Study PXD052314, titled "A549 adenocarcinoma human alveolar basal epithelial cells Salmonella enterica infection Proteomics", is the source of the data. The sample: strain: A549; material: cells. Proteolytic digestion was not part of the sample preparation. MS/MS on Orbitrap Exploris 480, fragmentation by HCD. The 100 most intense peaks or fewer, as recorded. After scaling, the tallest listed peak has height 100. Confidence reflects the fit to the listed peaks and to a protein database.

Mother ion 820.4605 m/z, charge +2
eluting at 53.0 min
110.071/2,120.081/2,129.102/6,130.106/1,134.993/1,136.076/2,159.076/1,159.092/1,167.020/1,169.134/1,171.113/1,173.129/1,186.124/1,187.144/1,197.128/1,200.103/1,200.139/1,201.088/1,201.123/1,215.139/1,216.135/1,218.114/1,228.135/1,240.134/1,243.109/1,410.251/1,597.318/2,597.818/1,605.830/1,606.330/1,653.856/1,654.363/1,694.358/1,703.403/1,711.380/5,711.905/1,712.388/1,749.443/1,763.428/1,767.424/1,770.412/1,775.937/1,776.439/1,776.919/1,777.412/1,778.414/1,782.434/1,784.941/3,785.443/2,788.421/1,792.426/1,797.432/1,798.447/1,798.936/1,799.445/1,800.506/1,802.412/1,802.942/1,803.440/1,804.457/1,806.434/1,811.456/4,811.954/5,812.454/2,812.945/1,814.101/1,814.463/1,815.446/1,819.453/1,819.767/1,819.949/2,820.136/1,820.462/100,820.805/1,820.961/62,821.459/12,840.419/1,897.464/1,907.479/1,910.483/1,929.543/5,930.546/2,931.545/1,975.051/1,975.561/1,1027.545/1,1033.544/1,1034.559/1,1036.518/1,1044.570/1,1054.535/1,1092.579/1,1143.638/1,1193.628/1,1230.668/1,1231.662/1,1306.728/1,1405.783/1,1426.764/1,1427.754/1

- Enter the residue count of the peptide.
  Number of residues: 15.

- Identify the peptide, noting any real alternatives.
  PVGRSVDETLRLVQA (confidence 99%)

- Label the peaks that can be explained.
  169.134 = a2 | 187.144 = int TL-CO | 197.128 = b2 | 200.103 = y2-H2O | 200.139 = int VQ-CO | 201.088 = y2-NH3 | 215.139 = int TL | 218.114 = y2 | 228.135 = int VQ | 410.251 = b4 | 597.318 = b11-NH3++ | 597.818 = b11-NH3++ isotope | 605.830 = b11++ | 606.330 = b11++ isotope | 653.856 = b12-NH3++ | 654.363 = b12-NH3++ isotope | 694.358 = b7-NH3 | 703.403 = b13-NH3++ | 711.380 = b7 | 711.905 = b13++ | 712.388 = b7 isotope | 763.428 = y14-NH3++ | 767.424 = b14-NH3++ | 775.937 = b14++ | 776.439 = b14++ isotope | 800.506 = y7 | 811.456 = precursor-H2O++ | 811.954 = precursor-NH3++ | 812.454 = precursor-NH3++ isotope | 820.462 = precursor++ | 820.961 = precursor++ isotope | 821.459 = precursor++ 2nd isotope | 840.419 = b8 | 929.543 = y8 | 930.546 = y8 isotope | 931.545 = y8 2nd isotope | 1027.545 = y9-NH3 | 1044.570 = y9 | 1143.638 = y10 | 1193.628 = b11-NH3 | 1230.668 = y11 | 1231.662 = y11 isotope | 1306.728 = b12-NH3 | 1405.783 = b13-NH3 | 1426.764 = y13-NH3